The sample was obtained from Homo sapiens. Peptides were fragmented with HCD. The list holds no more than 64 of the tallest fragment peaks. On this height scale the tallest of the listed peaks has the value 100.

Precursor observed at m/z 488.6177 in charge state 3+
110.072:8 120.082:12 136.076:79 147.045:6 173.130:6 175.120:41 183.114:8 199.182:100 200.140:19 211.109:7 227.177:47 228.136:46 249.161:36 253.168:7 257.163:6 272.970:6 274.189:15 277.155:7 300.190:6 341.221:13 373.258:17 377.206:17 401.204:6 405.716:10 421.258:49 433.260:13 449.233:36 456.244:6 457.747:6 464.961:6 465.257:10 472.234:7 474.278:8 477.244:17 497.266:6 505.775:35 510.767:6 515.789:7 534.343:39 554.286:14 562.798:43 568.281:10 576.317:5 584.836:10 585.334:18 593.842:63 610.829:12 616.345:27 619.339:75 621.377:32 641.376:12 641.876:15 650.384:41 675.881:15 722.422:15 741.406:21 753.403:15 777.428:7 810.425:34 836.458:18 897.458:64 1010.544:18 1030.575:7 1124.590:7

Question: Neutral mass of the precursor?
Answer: (m/z − 1.00728) × 3 = 1462.831 Da.

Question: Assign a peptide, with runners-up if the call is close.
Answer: LLLNLSGHQDVVR
Match probability: 0.99
Also possible: none found

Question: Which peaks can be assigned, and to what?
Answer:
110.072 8 imm(H)
120.082 12 ?
136.076 79 ?
147.045 6 ?
173.130 6 ?
175.120 41 y(1)
183.114 8 ?
199.182 100 a(2)
200.140 19 internal-LN-28
211.109 7 ?
227.177 47 b(2)
228.136 46 internal-LN
249.161 36 ?
253.168 7 ?
257.163 6 y(2)-17
272.970 6 ?
274.189 15 y(2)
277.155 7 ?
300.190 6 ?
341.221 13 internal-LLN
373.258 17 y(3)
377.206 17 y(6)^2+
401.204 6 ?
405.716 10 y(7)^2+
421.258 49 ?
433.260 13 ?
449.233 36 y(8)^2+
456.244 6 ?
457.747 6 ?
464.961 6 ?
465.257 10 ?
472.234 7 ?
474.278 8 ?
477.244 17 ?
497.266 6 y(9)-17^2+
505.775 35 y(9)^2+
510.767 6 ?
515.789 7 ?
534.343 39 ?
554.286 14 y(10)-17^2+
562.798 43 y(10)^2+
568.281 10 ?
576.317 5 ?
584.836 10 ?
585.334 18 ?
593.842 63 ?
610.829 12 y(11)-17^2+
616.345 27 y(5)
619.339 75 y(11)^2+
621.377 32 ?
641.376 12 ?
641.876 15 ?
650.384 41 ?
675.881 15 y(12)^2+
722.422 15 ?
741.406 21 ?
753.403 15 y(6)
777.428 7 ?
810.425 34 y(7)
836.458 18 ?
897.458 64 y(8)
1010.544 18 y(9)
1030.575 7 ?
1124.590 7 y(10)

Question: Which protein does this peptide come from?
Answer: WD repeat and SOCS box-containing protein 2 (WSB2, Q9NYS7), residues 145 to 157.